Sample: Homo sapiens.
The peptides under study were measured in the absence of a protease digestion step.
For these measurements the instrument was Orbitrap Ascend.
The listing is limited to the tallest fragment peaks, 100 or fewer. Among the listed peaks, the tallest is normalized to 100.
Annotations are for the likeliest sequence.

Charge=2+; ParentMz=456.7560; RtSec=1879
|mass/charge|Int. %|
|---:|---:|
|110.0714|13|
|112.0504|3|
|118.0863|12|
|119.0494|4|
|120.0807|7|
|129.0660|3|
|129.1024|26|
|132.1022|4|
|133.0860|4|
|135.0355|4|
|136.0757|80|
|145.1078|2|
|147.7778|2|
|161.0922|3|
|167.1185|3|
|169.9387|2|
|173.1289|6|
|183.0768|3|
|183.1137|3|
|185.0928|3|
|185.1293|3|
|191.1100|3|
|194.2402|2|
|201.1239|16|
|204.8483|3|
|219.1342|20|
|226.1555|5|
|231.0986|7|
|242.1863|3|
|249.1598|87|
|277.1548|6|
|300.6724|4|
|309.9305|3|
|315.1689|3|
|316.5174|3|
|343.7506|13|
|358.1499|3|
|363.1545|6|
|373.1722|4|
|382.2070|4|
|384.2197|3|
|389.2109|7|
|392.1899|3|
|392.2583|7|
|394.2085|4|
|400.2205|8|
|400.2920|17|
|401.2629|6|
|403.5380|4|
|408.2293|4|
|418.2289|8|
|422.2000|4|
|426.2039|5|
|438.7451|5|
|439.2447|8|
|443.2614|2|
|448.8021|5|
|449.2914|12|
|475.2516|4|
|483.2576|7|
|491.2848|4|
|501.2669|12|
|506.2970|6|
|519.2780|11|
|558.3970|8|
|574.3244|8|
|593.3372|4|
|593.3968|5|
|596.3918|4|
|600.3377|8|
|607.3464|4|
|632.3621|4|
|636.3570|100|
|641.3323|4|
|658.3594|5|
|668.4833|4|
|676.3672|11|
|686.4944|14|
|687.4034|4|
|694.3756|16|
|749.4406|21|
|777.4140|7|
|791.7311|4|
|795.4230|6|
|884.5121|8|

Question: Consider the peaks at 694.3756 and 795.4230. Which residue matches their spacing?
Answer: Observed 101.0474, residue mass 101.0477, matched to threonine (T).

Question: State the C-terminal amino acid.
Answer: It is valine (V).

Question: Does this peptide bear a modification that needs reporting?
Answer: No modifications to list.

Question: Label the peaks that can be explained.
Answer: 118.0863 -> y1 +V | 219.1342 -> y2 +T | 636.3570 -> y6 | 749.4406 -> y7 +I | 277.1548 -> b2 +YI | 506.2970 -> b4 +KT | 694.3756 -> b6 +ST | 795.4230 -> b7 +T | 201.1239 -> y2-H2O | 676.3672 -> b6-H2O | 777.4140 -> b7-H2O | 389.2109 -> b7-H2O^2 | 249.1598 -> a2 | 242.1863 -> internal IK | 418.2289 -> internal KTST | 136.0757 -> immonium Y

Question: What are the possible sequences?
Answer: YIKTSTTV
Assignment confidence: 0.98

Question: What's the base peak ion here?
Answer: The ion y6 accounts for m/z 636.3570: the last 6 residues (KTSTTV), charge 1+.

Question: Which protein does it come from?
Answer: Cellular retinoic acid-binding protein 2 (CRABP2, P29373), residues 52 to 59; number of other genes with the same peptide: 1.

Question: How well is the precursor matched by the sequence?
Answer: The theoretical value, m/z 456.7555, yields a relative error of +1.1 ppm.

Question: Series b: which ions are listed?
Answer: b2, b4, b6 and b7.